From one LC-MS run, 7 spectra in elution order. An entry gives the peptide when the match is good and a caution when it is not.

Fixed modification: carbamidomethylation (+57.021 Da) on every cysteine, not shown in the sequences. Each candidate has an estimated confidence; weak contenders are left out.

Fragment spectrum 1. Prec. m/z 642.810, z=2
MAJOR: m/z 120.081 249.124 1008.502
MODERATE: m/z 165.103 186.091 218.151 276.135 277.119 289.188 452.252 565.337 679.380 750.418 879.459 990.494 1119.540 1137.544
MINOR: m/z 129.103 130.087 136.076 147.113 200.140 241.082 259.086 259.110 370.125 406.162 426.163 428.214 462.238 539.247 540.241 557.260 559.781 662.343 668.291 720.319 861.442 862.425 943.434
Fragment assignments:
147.113 → y_1
218.151 → y_2
289.188 → y_3
452.252 → y_4
565.337 → y_5
679.380 → y_6
750.418 → y_7
879.459 → y_8
1008.502 → y_9
1137.544 → y_10
277.119 → b_2
406.162 → b_3
129.103 → y_1-H2O
130.087 → y_1-NH3
200.140 → y_2-H2O
861.442 → y_8-H2O
990.494 → y_9-H2O
1119.540 → y_10-H2O
259.110 → b_2-H2O
249.124 → a_2
428.214 → int EANI
462.238 → int ANIY
120.081 → imm F
136.076 → imm Y
Best match: FQ(deam)EEANIYAAK (50%); or FQ(deam)EEANLYAAK (50%)
The I/L forms fit the peaks equally well.

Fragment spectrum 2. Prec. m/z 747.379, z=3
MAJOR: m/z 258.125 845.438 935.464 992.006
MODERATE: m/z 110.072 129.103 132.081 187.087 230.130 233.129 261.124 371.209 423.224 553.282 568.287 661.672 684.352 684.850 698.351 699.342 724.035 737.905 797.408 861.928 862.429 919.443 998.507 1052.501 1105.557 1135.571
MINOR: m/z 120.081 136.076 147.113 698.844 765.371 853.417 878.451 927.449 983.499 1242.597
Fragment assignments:
147.113 → y_1
845.438 → y_7
423.224 → y_7^2
1105.557 → y_9
553.282 → y_9^2
797.408 → y_13^2
861.928 → y_14^2
935.464 → y_15^2
992.006 → y_16^2
661.672 → y_16^3
258.125 → b_2
371.209 → b_3
998.507 → b_8
1135.571 → b_9
568.287 → b_9^2
698.351 → b_11^2
129.103 → y_1-H2O
853.417 → y_14-NH3^2
983.499 → y_16-NH3^2
230.130 → a_2
233.129 → int PY-CO
261.124 → int PY
110.072 → imm H
120.081 → imm F
136.076 → imm Y
862.429 → y_14^2 13C
Best match: AWLFQ(deam)HLTHPYPSEEQKK (99%)

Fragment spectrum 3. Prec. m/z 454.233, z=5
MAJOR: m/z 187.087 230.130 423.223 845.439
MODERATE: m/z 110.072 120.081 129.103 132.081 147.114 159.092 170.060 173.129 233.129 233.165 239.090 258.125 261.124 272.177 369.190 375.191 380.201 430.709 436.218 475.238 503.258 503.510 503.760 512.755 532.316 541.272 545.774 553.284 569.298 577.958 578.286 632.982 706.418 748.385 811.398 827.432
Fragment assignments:
147.114 → y_1
532.316 → y_4
748.385 → y_6
845.439 → y_7
423.223 → y_7^2
553.284 → y_9^2
369.190 → y_9^3
129.103 → y_1-H2O
827.432 → y_7-H2O
110.072 → imm H
120.081 → imm F
159.092 → imm W
Best match: (ac)-AWLFQHLSHPYPSEEQKK (90%)

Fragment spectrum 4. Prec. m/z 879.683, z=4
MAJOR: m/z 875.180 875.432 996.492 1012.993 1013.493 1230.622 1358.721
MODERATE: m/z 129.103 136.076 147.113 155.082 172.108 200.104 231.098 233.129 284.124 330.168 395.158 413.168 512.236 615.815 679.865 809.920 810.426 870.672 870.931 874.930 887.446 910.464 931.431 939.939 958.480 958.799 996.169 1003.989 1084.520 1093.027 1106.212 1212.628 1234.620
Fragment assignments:
147.113 → y_1
1358.721 → y_12
679.865 → y_12^2
809.920 → y_14^2
910.464 → y_16^2
200.104 → b_2
129.103 → y_1-H2O
284.124 → b_3-NH3
413.168 → b_4-NH3
512.236 → b_5-NH3
939.939 → b_16-H2O^2
172.108 → a_2
874.930 → precursor-H2O^4
875.180 → precursor-NH3^4
330.168 → int TEV
136.076 → imm Y
810.426 → y_14^2 13C
875.432 → precursor-NH3^4 13C
Best match: QATEVLNEYFYSHLSNPYPSEEAKEELAKK picked at isotope +1 (60%); or none of these (40%)

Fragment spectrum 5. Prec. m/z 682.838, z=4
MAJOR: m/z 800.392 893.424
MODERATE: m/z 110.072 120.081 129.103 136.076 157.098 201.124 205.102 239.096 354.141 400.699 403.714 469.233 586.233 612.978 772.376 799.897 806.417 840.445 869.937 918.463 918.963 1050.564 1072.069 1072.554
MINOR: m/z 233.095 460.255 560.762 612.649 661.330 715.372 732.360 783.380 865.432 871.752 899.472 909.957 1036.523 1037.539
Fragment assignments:
460.255 → y_4
800.392 → y_7
400.699 → y_7^2
899.472 → y_8
869.937 → y_15^2
918.463 → y_16^2
612.649 → y_16^3
1072.069 → y_19^2
233.095 → b_2
586.233 → b_5
893.424 → b_8
129.103 → y_1-H2O
783.380 → y_7-NH3
909.957 → y_16-NH3^2
772.376 → b_14-H2O^2
205.102 → a_2
865.432 → a_8
354.141 → int ESH
110.072 → imm H
120.081 → imm F
918.963 → y_16^2 13C
Best match: TMESHPPIPPVFVEHMVPQDANQK (90%)

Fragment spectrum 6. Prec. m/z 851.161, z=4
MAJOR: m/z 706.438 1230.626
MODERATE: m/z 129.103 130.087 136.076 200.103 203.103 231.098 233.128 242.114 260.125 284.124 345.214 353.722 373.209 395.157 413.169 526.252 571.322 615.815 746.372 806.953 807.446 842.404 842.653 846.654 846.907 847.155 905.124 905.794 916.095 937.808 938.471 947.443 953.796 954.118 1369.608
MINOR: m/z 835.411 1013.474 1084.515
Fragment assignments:
1230.626 → y_11
615.815 → y_11^2
846.907 → y_15^2
916.095 → y_23^3
953.796 → y_24^3
200.103 → b_2
129.103 → y_1-H2O
130.087 → y_1-NH3
284.124 → b_3-NH3
413.169 → b_4-NH3
526.252 → b_5-NH3
947.443 → b_16-H2O^2
846.654 → precursor-H2O^4
203.103 → int TE-CO
231.098 → int TE
136.076 → imm Y
Best match: QATEILNEYFYSHLSN(deam)PYPSEEAKEELAK (40%); or QATEILNEYFYSHLSNPYPSEEAKEELAK picked at isotope +1 (10%); or QATEILN(deam)EYFYSHLSNPYPSEEAKEELAK (5%); or none of these (45%)

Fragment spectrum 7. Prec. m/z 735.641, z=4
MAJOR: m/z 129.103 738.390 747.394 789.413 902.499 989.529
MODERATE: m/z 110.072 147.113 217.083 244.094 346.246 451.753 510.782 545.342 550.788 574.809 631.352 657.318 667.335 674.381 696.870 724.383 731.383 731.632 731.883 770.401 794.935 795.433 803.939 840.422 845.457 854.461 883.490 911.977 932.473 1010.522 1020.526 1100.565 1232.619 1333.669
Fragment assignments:
147.113 → y_1
346.246 → y_3
545.342 → y_5
674.381 → y_6
789.413 → y_7
902.499 → y_8
451.753 → y_8^2
989.529 → y_9
1232.619 → y_11
1333.669 → y_12
667.335 → y_12^2
657.318 → b_6
770.401 → b_7
883.490 → b_8
510.782 → b_9^2
574.809 → b_10^2
631.352 → b_11^2
696.870 → b_12^2
747.394 → b_13^2
803.939 → b_14^2
854.461 → b_15^2
911.977 → b_16^2
129.103 → y_1-H2O
1100.565 → y_10-NH3
550.788 → y_10-NH3^2
738.390 → b_13-H2O^2
794.935 → b_14-H2O^2
795.433 → b_14-NH3^2
845.457 → b_15-H2O^2
1010.522 → b_18-H2O^2
731.383 → precursor-NH3^4
217.083 → int TD
244.094 → int QD
110.072 → imm H
731.632 → precursor-NH3^4 13C
731.883 → precursor-NH3^4 13C2
Best match: KQDIGDILHQIMTITDQSLDEAQAKK (90%)

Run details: Taxon: Homo sapiens. The digesting enzyme was trypsin. Fragmentation mode: HCD.